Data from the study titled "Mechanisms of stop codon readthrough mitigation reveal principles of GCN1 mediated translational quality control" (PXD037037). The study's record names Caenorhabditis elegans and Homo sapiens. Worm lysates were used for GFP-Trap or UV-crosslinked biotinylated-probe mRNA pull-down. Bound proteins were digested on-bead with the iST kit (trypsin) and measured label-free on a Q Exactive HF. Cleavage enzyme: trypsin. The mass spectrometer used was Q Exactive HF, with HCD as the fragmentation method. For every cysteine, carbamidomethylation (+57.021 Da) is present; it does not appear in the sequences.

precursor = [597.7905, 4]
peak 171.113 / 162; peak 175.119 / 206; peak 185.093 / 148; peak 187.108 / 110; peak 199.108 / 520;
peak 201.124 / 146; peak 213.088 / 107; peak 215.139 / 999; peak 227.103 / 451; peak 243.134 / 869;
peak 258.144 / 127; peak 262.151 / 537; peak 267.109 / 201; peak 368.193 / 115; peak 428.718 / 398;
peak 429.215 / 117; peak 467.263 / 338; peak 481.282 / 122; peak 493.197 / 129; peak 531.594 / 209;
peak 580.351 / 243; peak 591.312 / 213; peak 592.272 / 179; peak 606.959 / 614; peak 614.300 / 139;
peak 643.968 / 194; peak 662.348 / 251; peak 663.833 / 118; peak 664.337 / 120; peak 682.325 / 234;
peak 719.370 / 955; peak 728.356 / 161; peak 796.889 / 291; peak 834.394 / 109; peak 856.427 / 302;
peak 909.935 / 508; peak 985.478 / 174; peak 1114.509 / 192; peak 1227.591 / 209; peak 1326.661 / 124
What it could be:
- IETPEPEHEVIEEHGASLESR, 0.99
Mods: none
Share of listed intensity explained: 84%
Backbone bonds with an ion: 15 of 20
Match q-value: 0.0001
Species: Caenorhabditis elegans
Precursor neutral mass: 2387.133 Da
Order not fixed by the main ion series: I1-E2, P4-E5, P6-E7, S17-E19
Assignments:
171.113 → internal TP-CO
175.119 → y1
199.108 → internal TP
201.124 → internal SL
215.139 → a2
227.103 → internal PE
243.134 → b2
262.151 → y2
267.109 → internal EH
428.718 → y8++
531.594 → y14+++
591.312 → y5
592.272 → internal PEHEV
606.959 → y16+++
614.300 → y11++
662.348 → y6
663.833 → y12++
664.337 → y12++ M+1
682.325 → y18+++
719.370 → y7
728.356 → y13++
796.889 → y14++
856.427 → y8
909.935 → y16++
985.478 → y9
1114.509 → y10
1227.591 → y11
1326.661 → y12